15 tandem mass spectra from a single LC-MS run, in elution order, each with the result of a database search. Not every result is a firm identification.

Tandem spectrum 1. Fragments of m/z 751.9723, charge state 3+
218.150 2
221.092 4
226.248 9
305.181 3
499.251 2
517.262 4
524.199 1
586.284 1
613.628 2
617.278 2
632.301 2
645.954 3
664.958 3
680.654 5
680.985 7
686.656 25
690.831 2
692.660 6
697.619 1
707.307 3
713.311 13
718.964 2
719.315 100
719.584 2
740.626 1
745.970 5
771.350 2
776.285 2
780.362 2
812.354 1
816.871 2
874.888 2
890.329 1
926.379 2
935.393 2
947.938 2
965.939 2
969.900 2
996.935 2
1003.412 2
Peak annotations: 218.15 y2, 305.18 y3, 517.26 y5, 812.35 y7, 697.62 y19³⁺, 221.09 b2, 524.20 b5, 776.29 b7, 890.33 b8, 1003.41 b9, 499.25 y5-H2O, 586.28 y6-H3PO4, 690.83 y13-H3PO4²⁺, 816.87 y15-H3PO4²⁺, 996.94 y19-H3PO4²⁺, 926.38 b17-H3PO4²⁺, 969.90 b18-H3PO4²⁺, 719.32 prec-H3PO4³⁺, 745.97 prec-H2O³⁺
Best match: YGSTDHDNLS[Phospho]SGKKS[Phospho]PDSAK
Probability correct: 0.55
Next best: YGSTDHDNLSS[Phospho]GKKS[Phospho]PDSAK (0.40)
Localization is not certain.
Observed mass: 2252.895 Da

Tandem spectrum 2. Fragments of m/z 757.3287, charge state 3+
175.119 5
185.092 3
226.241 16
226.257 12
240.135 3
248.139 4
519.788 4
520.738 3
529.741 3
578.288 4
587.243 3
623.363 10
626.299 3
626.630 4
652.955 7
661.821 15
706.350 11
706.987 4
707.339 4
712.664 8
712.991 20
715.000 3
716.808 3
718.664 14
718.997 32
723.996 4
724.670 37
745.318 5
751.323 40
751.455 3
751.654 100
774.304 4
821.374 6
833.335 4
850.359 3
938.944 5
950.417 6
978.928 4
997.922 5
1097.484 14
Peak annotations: 175.12 y1, 578.29 y6, 706.35 y8, 821.37 y9, 950.42 y10, 1097.48 y11, 661.82 y13²⁺, 745.32 y14²⁺, 587.24 b10²⁺, 850.36 b8-H3PO4, 774.30 b13-NH3²⁺, 248.14 a2, 724.67 prec-H3PO4³⁺, 751.32 prec-H2O³⁺, 751.65 prec-NH3³⁺
Best match: QFSHGHSS[Phospho]PKFEDGASSAGTR
Probability correct: 0.80
Next best: QFS[Phospho]HGHSSPKFEDGASSAGTR (0.05)
Localization is not certain.
Organism: Arabidopsis thaliana
Observed mass: 2268.964 Da

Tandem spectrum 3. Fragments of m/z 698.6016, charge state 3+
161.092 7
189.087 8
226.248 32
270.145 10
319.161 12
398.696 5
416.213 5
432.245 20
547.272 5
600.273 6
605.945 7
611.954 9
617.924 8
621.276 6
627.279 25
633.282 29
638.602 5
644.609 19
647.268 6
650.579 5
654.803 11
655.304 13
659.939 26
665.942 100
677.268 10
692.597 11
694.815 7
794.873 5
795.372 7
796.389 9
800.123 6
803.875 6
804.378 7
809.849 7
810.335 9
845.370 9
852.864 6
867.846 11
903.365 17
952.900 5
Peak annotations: 319.16 y3, 432.25 y4, 547.27 y5, 650.58 y16³⁺, 416.21 y8-H3PO4²⁺, 694.82 y12-H3PO4²⁺, 852.86 y15-H3PO4²⁺, 867.85 b16-H3PO4²⁺, 665.94 prec-H3PO4³⁺, 677.27 prec-CH4SO³⁺, 692.60 prec-H2O³⁺
Best match: GSM[Oxidation]NSDRS[Phospho]FSS[Phospho]SKDIGDK
Probability correct: 0.20
Next best: GSM[Oxidation]NSDRSFS[Phospho]SS[Phospho]KDIGDK (0.20); GSM[Oxidation]NSDRSFS[Phospho]S[Phospho]SKDIGDK (0.20); GSM[Oxidation]NSDRS[Phospho]FSSS[Phospho]KDIGDK (0.20)
Localization is not certain.
Observed mass: 2092.783 Da

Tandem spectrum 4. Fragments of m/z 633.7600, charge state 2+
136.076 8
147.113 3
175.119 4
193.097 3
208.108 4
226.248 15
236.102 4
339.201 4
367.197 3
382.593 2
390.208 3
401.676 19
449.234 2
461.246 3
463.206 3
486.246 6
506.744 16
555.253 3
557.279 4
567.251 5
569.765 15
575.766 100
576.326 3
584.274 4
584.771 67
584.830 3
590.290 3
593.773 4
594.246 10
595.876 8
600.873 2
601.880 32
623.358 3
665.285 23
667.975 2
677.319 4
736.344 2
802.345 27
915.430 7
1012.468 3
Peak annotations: 175.12 y1, 463.21 y3, 594.25 y4, 665.29 y5, 802.35 y6, 401.68 y6²⁺, 915.43 y7, 506.74 y8²⁺, 367.20 b4-H3PO4, 584.77 prec-H3PO4²⁺
Best match: S[Phospho]SPIHAMQC[Carbamidomethyl]R
Probability correct: 0.50
Next best: SS[Phospho]PIHAMQC[Carbamidomethyl]R (0.45)
Localization is not certain.
Observed mass: 1265.505 Da

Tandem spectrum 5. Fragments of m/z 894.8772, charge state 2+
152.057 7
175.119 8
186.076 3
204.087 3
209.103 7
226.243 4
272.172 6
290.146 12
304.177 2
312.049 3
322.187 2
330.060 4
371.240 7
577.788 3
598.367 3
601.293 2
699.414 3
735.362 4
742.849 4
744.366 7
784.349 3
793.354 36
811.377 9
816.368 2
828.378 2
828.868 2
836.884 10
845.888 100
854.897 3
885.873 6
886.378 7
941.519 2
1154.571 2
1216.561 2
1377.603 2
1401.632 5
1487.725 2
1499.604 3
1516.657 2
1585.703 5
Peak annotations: 175.12 y1, 290.15 y2, 601.29 y5, 1154.57 y9, 577.79 y9²⁺, 742.85 y13²⁺, 811.38 y14²⁺, 1499.60 b13, 1401.63 b13-H3PO4, 1516.66 b14-H3PO4, 845.89 prec-H3PO4²⁺, 885.87 prec-H2O²⁺, 886.38 prec-H2O²⁺+i
Best match: S[Phospho]HGTGDNWPRPVDDR
Probability correct: 0.90
Mods: phosphorylation on S1
Share of listed intensity explained: 55%
Cleavages seen: 6 of 14
Observed mass: 1787.740 Da

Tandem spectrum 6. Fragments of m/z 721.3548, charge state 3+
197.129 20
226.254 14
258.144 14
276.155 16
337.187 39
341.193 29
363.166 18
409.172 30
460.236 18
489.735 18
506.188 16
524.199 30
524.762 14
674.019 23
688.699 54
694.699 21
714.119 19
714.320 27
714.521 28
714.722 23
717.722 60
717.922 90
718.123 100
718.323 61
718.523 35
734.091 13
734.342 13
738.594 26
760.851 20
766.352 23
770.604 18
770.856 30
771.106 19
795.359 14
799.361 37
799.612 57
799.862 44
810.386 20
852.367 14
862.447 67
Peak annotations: 489.74 y9²⁺, 862.45 y16²⁺, 460.24 b7²⁺, 766.35 y7-H2O, 341.19 b3-H3PO4, 688.70 prec-H3PO4³⁺
Best match: RTT[Phospho]PNRLPPAPPQSGSSYR
Probability correct: 0.55
Observed mass: 2161.043 Da

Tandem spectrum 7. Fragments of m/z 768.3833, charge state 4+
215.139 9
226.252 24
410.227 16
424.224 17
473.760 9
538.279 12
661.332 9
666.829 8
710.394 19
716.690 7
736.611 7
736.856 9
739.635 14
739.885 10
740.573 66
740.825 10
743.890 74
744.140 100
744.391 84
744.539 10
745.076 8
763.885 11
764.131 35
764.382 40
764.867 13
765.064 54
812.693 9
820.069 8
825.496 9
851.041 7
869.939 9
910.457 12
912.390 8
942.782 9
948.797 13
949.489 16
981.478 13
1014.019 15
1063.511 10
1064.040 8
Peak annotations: 825.50 y8, 869.94 y16²⁺, 820.07 y22³⁺, 981.48 y26³⁺, 710.39 b6, 424.22 b7²⁺, 473.76 b8²⁺, 538.28 b9²⁺, 666.83 b11²⁺, 661.33 b17³⁺, 949.49 y18-H3PO4²⁺, 1014.02 y19-H3PO4²⁺, 736.86 b13-H2O²⁺, 743.89 prec-H3PO4⁴⁺, 763.89 prec-H2O⁴⁺, 764.13 prec-NH3⁴⁺, 744.14 prec-H3PO4⁴⁺+i, 744.39 prec-H3PO4⁴⁺+2i, 764.38 prec-NH3⁴⁺+i
Best match: KVQEQPHVEQESAFSTRPS[Phospho]PARPVSAK
Probability correct: 0.35
Next best: KVQEQPHVEQES[Phospho]AFSTRPSPARPVSAK (0.25); KVQEQPHVEQESAFS[Phospho]TRPSPARPVSAK (0.20); KVQEQPHVEQESAFST[Phospho]RPSPARPVSAK (0.05)
Localization is not certain.
Observed mass: 3069.504 Da

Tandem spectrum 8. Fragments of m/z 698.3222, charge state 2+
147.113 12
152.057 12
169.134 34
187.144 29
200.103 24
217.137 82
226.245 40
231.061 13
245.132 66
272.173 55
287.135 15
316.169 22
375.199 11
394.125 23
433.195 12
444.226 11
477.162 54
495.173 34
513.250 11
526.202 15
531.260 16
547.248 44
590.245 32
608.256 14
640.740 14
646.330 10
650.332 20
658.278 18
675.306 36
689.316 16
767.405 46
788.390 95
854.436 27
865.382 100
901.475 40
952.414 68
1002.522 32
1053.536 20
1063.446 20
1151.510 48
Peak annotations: 272.17 y2, 526.20 y4, 865.38 y7, 433.20 y7²⁺, 952.41 y8, 1151.51 y10, 245.13 b2, 316.17 b3, 444.23 b4, 531.26 b5, 767.41 y7-H3PO4, 854.44 y8-H3PO4, 1063.45 y9-NH3, 1053.54 y10-H3PO4, 513.25 b5-H2O, 217.14 a2, 689.32 prec-H2O²⁺, 200.10 internal AQ, 287.14 internal AQS
Best match: IMAQSPEISS[Phospho]PR
Probability correct: 0.85
Next best: IMAQSPEIS[Phospho]SPR (0.10)
Localization is not certain.
Mods: phosphorylation on S10
Share of listed intensity explained: 52%
Cleavages seen: 6 of 11
Observed mass: 1394.630 Da
Likely also present: DDYTILQGDNNK, charge 2, m/z 698.32; its peaks: 147.11 y1, 231.06 b2, 375.20 y3, 394.13 b3, 495.17 b4, 547.25 y5, 608.26 b5, 675.31 y6, 788.39 y7, 901.48 y8, 1002.52 y9

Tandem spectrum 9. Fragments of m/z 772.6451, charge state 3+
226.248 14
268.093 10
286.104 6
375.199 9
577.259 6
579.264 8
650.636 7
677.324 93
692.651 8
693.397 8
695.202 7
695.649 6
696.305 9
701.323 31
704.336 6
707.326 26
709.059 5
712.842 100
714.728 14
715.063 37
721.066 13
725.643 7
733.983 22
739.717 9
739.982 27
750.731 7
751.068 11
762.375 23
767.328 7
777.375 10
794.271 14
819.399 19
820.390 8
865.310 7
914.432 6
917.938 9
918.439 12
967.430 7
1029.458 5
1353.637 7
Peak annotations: 375.20 y3, 577.26 y5, 777.38 y7, 914.43 y8, 1029.46 y9, 579.26 y10²⁺, 1353.64 y12, 677.32 y12²⁺, 712.84 y13²⁺, 762.38 y14²⁺, 819.40 y15²⁺, 704.34 y13-NH3²⁺, 917.94 y17-H3PO4²⁺, 286.10 b3-H3PO4, 695.20 b6-H3PO4, 794.27 b7-H3PO4, 865.31 b8-H3PO4, 739.98 prec-H3PO4³⁺, 918.44 y17-H3PO4²⁺+i
Best match: S[Phospho]TDS[Phospho]QNVAPVQDHSLSDAER
Probability correct: 0.80
Next best: ST[Phospho]DS[Phospho]QNVAPVQDHSLSDAER (0.15)
Localization is not certain.
Observed mass: 2314.913 Da

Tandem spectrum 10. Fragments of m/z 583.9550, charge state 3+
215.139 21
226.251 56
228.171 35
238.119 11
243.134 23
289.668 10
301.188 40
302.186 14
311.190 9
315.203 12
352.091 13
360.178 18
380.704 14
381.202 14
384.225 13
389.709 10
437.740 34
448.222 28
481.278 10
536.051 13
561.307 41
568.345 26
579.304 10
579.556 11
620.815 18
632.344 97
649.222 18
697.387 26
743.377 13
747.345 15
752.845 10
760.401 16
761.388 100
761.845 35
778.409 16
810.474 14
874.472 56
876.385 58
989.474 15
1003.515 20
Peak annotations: 301.19 y3, 448.22 y4, 561.31 y5, 632.34 y6, 761.39 y7, 874.47 y8, 437.74 y8²⁺, 1003.52 y9, 761.85 y14²⁺, 228.17 b2, 747.35 b7, 876.39 b8, 989.47 b9, 384.23 y4-CH4SO, 568.35 y6-CH4SO, 697.39 y7-CH4SO, 743.38 y7-H2O, 810.47 y8-CH4SO, 620.82 y12-H3PO4²⁺, 752.85 y14-H2O²⁺, 481.28 b5-H3PO4, 289.67 b6-H3PO4²⁺, 778.41 b8-H3PO4, 389.71 b8-H3PO4²⁺, 215.14 internal EL-CO, 243.13 internal EL, 352.09 internal PSS[Phospho], 649.22 internal PSS[Phospho]PAE
Best match: VKPSS[Phospho]PAELEALM[Oxidation]GPK
Probability correct: 0.95
Mods: phosphorylation on S5 and oxidation on M13
Share of listed intensity explained: 80%
Cleavages seen: 8 of 15
Observed mass: 1748.843 Da

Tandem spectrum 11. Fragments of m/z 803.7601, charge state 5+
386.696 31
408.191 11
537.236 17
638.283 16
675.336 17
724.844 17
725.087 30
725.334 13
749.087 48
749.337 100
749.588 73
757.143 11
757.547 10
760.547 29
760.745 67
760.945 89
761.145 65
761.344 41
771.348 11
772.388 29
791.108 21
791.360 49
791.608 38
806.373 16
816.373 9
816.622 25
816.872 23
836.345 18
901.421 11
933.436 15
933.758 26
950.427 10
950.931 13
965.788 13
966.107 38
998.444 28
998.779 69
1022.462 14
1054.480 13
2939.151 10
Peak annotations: 675.34 y5, 772.39 y6, 386.70 y6²⁺, 725.33 y12²⁺, 933.76 y24³⁺, 966.11 y25³⁺, 1054.48 y28³⁺, 760.55 y33⁵⁺, 1022.46 b9, 998.44 b27³⁺, 836.35 b7-H2O, 760.75 y33⁵⁺+i, 760.95 y33⁵⁺+2i, 761.15 y33⁵⁺+3i, 998.78 b27³⁺+i
Best match: SEPYFETPAPPPSFGHVS[Phospho]HVGHQSPNESYPPEHHR
Probability correct: 0.20
Next best: SEPYFETPAPPPS[Phospho]FGHVSHVGHQSPNESYPPEHHR (0.20); S[Phospho]EPYFETPAPPPSFGHVSHVGHQSPNESYPPEHHR (0.10); SEPYFET[Phospho]PAPPPSFGHVSHVGHQSPNESYPPEHHR (0.10)
Localization is not certain.
Observed mass: 4013.764 Da

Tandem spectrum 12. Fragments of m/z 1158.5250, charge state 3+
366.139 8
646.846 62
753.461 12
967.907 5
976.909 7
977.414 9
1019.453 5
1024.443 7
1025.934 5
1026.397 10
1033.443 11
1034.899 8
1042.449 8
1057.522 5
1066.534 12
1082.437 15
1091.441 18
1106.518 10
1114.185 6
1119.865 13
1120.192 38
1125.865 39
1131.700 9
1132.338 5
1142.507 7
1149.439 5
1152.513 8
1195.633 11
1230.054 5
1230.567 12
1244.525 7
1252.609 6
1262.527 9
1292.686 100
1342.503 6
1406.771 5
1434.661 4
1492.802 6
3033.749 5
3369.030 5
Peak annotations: 753.46 y7, 1195.63 y11, 1292.69 y12, 646.85 y12²⁺, 1492.80 y14, 1106.52 y21²⁺, 1149.44 b11, 1262.53 b12, 1034.90 b20²⁺, 1091.44 b21²⁺, 1057.52 y21-H3PO4²⁺, 1244.53 b12-H2O, 1042.45 b21-H3PO4²⁺, 1082.44 b21-H2O²⁺, 1125.87 prec-H3PO4³⁺, 1152.51 prec-H2O³⁺
Best match: YDQEAGSSSHSLPSGSSS[Phospho]HSLPPTEDTPLLGPR
Probability correct: 0.15
Next best: YDQEAGSSSHSLPSGSS[Phospho]SHSLPPTEDTPLLGPR (0.15); YDQEAGSSSHSLPS[Phospho]GSSSHSLPPTEDTPLLGPR (0.15); YDQEAGSSSHSLPSGS[Phospho]SSHSLPPTEDTPLLGPR (0.10)
Localization is not certain.
Observed mass: 3472.553 Da

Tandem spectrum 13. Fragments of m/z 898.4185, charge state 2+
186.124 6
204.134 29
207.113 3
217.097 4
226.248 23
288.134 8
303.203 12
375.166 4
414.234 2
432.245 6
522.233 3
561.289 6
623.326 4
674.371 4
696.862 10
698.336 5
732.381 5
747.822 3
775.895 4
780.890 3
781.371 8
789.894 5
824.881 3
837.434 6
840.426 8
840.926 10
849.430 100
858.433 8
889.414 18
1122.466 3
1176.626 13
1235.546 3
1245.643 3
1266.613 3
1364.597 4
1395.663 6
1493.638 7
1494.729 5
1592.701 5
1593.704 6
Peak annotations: 204.13 y2, 303.20 y3, 432.25 y4, 561.29 y5, 674.37 y6, 837.43 y7, 1176.63 y10, 781.37 y13²⁺, 824.88 y14²⁺, 1122.47 b9, 1235.55 b10, 1364.60 b11, 1493.64 b12, 1592.70 b13, 186.12 y2-H2O, 414.23 y4-H2O, 1245.64 y11-H3PO4, 623.33 y11-H3PO4²⁺, 696.86 y12-H3PO4²⁺, 732.38 y13-H3PO4²⁺, 775.90 y14-H3PO4²⁺, 217.10 b2-H2O, 288.13 b3-H2O, 522.23 b5-H3PO4, 1266.61 b11-H3PO4, 1395.66 b12-H3PO4, 698.34 b12-H3PO4²⁺, 1494.73 b13-H3PO4, 207.11 a2, 849.43 prec-H3PO4²⁺, 889.41 prec-H2O²⁺, 1593.70 b13+i
Best match: FSAFS[Phospho]PNKYLEEVGK
Probability correct: 0.99
Mods: phosphorylation on S5
Share of listed intensity explained: 83%
Cleavages seen: 9 of 14
Observed mass: 1794.822 Da

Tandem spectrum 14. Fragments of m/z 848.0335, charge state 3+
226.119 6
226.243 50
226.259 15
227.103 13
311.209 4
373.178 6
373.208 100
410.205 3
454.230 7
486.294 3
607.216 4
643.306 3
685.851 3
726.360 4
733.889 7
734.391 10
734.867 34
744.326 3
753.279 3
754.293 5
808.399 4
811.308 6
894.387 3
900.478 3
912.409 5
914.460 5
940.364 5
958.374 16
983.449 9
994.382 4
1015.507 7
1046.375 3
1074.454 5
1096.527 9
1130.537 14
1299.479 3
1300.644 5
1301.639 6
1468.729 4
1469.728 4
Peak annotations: 373.21 y3, 486.29 y4, 914.46 y8, 1015.51 y9, 1130.54 y10, 1300.64 y12, 1468.73 y14, 734.87 y14²⁺, 808.40 y15²⁺, 1299.48 b12, 726.36 y14-NH3²⁺, 226.12 internal PAG, 227.10 internal PE, 454.23 internal PAGID, 1301.64 y12+i, 1469.73 y14+i
Best match: S[Phospho]SSFSM[Oxidation]FGFPAGIDTNNEAIPEK
Probability correct: 0.35
Next best: SSSFS[Phospho]M[Oxidation]FGFPAGIDTNNEAIPEK (0.25); SSS[Phospho]FSM[Oxidation]FGFPAGIDTNNEAIPEK (0.15); SS[Phospho]SFSM[Oxidation]FGFPAGIDTNNEAIPEK (0.15)
Localization is not certain.
Observed mass: 2541.079 Da

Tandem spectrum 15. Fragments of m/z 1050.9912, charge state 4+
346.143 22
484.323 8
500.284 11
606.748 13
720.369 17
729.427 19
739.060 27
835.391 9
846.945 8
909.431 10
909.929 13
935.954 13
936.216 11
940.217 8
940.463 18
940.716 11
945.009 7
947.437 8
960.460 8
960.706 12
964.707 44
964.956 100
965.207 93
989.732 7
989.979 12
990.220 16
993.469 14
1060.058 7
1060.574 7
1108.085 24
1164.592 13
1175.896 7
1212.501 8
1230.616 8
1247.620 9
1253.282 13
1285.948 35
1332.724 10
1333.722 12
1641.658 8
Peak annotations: 729.43 y7, 846.95 y16²⁺, 1108.09 y21²⁺, 739.06 y21³⁺, 1285.95 y35³⁺, 964.71 y35⁴⁺, 346.14 b3, 964.96 y35⁴⁺+i, 965.21 y35⁴⁺+2i
Best match: DMVPSFTS[Phospho]SSFNFSKDEPPTQVQTWSGPLGHPITGVSR
Probability correct: 0.10
Next best: DMVPSFTSS[Phospho]SFNFSKDEPPTQVQTWSGPLGHPITGVSR (0.10); DMVPSFTSSS[Phospho]FNFSKDEPPTQVQTWSGPLGHPITGVSR (0.10); DMVPSFTSSSFNFS[Phospho]KDEPPTQVQTWSGPLGHPITGVSR (0.10)
Localization is not certain.
Observed mass: 4199.936 Da

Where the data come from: Species sampled: Arabidopsis thaliana. Sample details: strain: Col-0; genotype: wild type; material: shoot; treatment: abscisic acid (ABA); dose: 50 µM; time: 90 min; extract: phosphopeptide enrichment (HAMMOC). The protease used was trypsin. Spectra were acquired by HCD fragmentation; the instrument was Q Exactive.